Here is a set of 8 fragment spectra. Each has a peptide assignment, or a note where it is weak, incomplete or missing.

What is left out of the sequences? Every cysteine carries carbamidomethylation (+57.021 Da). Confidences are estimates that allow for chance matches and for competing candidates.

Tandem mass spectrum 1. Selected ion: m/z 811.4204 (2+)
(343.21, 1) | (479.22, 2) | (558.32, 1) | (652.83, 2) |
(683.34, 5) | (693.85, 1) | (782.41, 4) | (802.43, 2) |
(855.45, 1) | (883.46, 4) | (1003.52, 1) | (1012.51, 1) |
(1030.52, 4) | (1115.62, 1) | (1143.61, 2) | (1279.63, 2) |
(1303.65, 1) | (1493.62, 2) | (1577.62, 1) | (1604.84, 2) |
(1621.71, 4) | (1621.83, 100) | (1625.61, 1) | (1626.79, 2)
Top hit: SVRPGADVTFICTAK
Match confidence: confident
Intensity explained: 87%
Protein match: Basement membrane-specific heparan sulfate proteoglycan core protein (Hspg2, Q05793)
Protein positions: 1781-1795
Protein's organism: Mus musculus
Annotation:
343.21 b3
479.22 y4
683.34 b7
693.85 b13-H2O++
782.41 b8
883.46 b9
1012.51 b10-H2O
1030.52 b10
1115.62 a11
1143.61 b11
1279.63 y12
1303.65 b12
1621.83 precursor

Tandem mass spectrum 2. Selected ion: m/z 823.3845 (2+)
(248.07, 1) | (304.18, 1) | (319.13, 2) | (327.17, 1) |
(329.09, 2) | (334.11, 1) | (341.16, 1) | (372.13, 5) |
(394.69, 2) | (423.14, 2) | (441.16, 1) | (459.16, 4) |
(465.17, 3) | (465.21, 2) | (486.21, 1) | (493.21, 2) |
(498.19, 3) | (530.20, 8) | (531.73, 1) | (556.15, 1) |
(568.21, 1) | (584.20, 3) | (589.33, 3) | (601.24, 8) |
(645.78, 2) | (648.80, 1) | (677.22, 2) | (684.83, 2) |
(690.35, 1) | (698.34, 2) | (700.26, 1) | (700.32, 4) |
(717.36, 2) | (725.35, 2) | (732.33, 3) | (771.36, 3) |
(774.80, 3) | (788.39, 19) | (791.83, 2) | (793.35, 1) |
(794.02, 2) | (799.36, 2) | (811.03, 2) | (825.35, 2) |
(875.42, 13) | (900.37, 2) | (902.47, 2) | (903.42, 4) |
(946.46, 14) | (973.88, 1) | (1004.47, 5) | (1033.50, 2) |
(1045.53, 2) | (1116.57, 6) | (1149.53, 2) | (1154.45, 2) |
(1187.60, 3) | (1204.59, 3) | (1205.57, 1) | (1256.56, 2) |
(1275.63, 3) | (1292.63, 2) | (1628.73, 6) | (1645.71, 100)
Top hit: (+26)-CGQSAAVASPGGSIDSR
Match confidence: tentative
Annotation:
372.13 b3
394.69 y8++
441.16 b4-H2O
459.16 b4
530.20 b5
601.24 b6
700.32 b7
788.39 y8
875.42 y9
946.46 y10
1045.53 y11
1116.57 y12
1187.60 y13

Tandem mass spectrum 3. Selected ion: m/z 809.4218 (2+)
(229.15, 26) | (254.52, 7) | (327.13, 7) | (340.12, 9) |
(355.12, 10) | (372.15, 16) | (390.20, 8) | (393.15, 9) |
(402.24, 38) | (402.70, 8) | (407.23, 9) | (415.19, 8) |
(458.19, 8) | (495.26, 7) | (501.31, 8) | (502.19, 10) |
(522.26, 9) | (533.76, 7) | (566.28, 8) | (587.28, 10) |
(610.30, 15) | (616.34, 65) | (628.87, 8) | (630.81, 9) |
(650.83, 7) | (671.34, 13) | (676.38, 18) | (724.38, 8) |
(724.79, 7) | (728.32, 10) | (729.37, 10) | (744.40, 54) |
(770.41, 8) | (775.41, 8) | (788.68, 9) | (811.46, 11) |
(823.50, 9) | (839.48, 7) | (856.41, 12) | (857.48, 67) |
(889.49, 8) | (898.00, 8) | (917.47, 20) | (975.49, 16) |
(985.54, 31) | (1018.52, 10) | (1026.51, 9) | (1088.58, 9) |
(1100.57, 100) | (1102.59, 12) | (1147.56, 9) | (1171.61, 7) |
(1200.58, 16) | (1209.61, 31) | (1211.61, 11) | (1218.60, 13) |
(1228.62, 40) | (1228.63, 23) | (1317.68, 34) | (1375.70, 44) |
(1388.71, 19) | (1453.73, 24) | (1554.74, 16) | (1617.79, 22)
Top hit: ELFQN(deam)QLQDVNLR
Match confidence: confident
Intensity explained: 44%
Protein match: Dipeptidase 3 (Dpep3, Q9DA79)
Protein positions: 103-115
Protein's organism: Mus musculus
Annotation:
372.15 int QN(deam)Q
390.20 b3
402.24 y3
501.31 y4
616.34 y5
744.40 y6
839.48 y7-H2O
856.41 b7-H2O
857.48 y7
985.54 y8
1100.57 y9
1211.61 y10-NH3
1228.63 y10
1375.70 y11

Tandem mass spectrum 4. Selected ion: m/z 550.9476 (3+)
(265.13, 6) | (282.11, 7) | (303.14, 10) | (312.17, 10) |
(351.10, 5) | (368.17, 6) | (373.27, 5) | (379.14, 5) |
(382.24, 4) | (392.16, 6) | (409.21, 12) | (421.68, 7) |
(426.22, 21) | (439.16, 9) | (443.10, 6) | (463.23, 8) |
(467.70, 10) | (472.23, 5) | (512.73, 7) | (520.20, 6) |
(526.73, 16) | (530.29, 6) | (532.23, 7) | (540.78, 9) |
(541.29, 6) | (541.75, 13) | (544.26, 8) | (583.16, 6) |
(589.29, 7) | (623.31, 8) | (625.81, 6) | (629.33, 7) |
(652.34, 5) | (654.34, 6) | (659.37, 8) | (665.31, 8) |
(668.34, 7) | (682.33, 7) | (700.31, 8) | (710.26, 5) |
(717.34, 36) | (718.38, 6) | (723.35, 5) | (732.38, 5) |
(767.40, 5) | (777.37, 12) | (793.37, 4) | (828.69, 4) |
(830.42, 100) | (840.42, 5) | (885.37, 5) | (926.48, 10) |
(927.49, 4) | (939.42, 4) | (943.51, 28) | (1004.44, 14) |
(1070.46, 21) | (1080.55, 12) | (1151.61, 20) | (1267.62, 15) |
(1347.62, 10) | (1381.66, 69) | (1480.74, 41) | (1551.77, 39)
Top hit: VAVN(deam)DAHLLQYNHR
Match confidence: leaning
Annotation:
312.17 y2
426.22 y3
439.16 int N(deam)DAH
540.78 y8++
589.29 y4
682.33 y11-H2O++
700.31 y5-NH3
717.34 y5
830.42 y6
926.48 y7-NH3
943.51 y7
1080.55 y8
1151.61 y9
1381.66 y11
1480.74 y12
1551.77 y13

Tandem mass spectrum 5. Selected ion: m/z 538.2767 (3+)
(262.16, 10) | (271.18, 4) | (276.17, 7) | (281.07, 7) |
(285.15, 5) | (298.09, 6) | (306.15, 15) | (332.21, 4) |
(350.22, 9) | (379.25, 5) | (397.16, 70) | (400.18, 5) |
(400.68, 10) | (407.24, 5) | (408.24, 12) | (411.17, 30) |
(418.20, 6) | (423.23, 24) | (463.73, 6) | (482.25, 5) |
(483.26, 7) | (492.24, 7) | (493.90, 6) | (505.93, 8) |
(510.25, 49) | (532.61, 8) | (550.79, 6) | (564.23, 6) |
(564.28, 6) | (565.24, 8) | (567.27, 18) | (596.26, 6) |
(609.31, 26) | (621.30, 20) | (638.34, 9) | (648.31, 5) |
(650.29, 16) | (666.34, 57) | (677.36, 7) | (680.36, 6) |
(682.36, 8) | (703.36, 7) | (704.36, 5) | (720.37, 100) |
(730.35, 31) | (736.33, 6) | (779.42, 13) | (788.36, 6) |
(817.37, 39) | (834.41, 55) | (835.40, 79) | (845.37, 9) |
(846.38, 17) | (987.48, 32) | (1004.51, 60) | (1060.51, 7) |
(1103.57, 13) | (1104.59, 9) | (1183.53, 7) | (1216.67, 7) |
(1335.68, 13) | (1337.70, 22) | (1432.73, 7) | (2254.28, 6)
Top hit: VCHLVGINVT(-h2o)DFTR
Match confidence: tentative
Other contenders: VCHLVGINVTD(-h2o)FTR [doubtful]
Protein match: Myosin-11 (Myh11, O08638)
Protein positions: 381-394
Protein's organism: Mus musculus
Annotation, taking the likeliest candidate:
276.17 y2
350.22 int HLV
397.16 b3
407.24 int HLVG
423.23 y3
482.25 a4
492.24 b4-H2O
510.25 b4
532.61 precursor-NH3+++
609.31 b5
621.30 y5
638.34 a6
666.34 b6
677.36 y12++
720.37 y6
779.42 b7
817.37 y7-NH3
834.41 y7
987.48 y9-NH3
1004.51 y9
1103.57 y10
1216.67 y11

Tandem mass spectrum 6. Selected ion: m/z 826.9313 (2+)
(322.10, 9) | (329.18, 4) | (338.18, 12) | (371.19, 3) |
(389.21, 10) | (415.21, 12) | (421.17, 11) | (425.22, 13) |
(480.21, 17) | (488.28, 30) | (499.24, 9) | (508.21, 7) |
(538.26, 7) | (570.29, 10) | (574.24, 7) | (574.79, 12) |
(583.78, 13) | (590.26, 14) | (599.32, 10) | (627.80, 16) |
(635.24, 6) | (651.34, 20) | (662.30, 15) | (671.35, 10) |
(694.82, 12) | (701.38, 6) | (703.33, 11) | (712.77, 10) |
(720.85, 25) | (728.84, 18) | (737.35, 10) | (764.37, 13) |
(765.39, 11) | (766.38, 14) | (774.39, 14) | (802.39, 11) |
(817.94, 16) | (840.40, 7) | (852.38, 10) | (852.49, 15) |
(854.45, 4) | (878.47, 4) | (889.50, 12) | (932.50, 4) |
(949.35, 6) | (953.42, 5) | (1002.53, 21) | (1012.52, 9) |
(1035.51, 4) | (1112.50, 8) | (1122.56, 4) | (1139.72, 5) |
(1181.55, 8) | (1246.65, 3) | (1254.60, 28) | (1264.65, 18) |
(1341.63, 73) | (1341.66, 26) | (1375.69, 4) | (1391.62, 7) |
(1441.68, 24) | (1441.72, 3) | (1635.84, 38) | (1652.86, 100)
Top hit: VIVSN(deam)HNLADTVQNK
Match confidence: confident
Intensity explained: 46%
Protein match: A-kinase anchor protein 3 (Akap3, O88987)
Protein positions: 768-782
Protein's organism: Mus musculus
Annotation:
389.21 y3
415.21 int IVSN(deam)
488.28 y4
570.29 y10++
574.79 b11-NH3++
627.80 y11++
651.34 b6
720.85 y13++
765.39 b7
817.94 precursor-H2O++
878.47 b8
1002.53 y9
1122.56 y10-NH3
1246.65 b12-H2O
1254.60 y11
1264.65 b12
1341.63 y12
1375.69 b13-NH3
1652.86 precursor

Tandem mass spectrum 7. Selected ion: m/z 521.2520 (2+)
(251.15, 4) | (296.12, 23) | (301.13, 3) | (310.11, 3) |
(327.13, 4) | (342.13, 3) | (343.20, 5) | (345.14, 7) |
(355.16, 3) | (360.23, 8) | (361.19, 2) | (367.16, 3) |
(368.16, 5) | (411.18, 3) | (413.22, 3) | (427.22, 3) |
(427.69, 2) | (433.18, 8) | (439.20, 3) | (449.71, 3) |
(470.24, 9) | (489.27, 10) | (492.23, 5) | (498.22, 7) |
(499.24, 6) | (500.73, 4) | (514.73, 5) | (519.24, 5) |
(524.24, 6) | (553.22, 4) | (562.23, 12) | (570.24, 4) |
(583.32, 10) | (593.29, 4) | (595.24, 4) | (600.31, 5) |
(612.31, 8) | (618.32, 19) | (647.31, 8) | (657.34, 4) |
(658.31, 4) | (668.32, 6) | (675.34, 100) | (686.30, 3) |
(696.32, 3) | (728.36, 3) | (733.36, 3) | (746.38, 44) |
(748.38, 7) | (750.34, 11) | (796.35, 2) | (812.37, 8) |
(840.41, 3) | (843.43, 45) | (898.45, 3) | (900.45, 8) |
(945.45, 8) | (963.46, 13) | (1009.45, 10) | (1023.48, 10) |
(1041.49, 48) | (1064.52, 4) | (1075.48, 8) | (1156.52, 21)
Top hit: KALSSMGANY
Match confidence: doubtful
Annotation:
296.12 y2
367.16 y3
600.31 b6-H2O
618.32 b6
657.34 b7-H2O
658.31 b7-NH3
675.34 b7
728.36 b8-H2O
746.38 b8
1041.49 precursor

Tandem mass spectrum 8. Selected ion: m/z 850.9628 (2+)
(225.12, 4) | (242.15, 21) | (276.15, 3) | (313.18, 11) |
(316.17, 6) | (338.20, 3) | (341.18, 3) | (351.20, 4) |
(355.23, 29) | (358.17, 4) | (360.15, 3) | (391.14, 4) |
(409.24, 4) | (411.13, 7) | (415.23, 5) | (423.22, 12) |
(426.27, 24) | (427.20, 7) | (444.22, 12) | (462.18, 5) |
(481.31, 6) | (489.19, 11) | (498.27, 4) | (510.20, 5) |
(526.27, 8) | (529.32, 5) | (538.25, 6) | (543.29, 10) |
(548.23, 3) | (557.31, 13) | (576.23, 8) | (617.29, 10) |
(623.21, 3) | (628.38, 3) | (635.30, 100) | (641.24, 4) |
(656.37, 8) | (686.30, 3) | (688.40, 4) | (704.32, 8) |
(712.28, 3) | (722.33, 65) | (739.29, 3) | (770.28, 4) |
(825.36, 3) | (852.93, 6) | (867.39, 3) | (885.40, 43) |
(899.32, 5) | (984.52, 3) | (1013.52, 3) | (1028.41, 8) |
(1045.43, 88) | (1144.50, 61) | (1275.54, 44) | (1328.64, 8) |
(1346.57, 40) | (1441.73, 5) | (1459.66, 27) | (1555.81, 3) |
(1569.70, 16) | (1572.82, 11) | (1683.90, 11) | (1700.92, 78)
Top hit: no peptide assigned

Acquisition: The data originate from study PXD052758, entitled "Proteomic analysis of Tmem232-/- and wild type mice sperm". The sample originates from Mus musculus. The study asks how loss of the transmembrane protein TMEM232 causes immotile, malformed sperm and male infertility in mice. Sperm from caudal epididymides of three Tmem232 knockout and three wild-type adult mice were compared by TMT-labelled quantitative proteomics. The protease used was trypsin. Acquired on timsTOF Pro. Processing: isotope clusters collapsed and converted to charge 1; other peaks left as measured.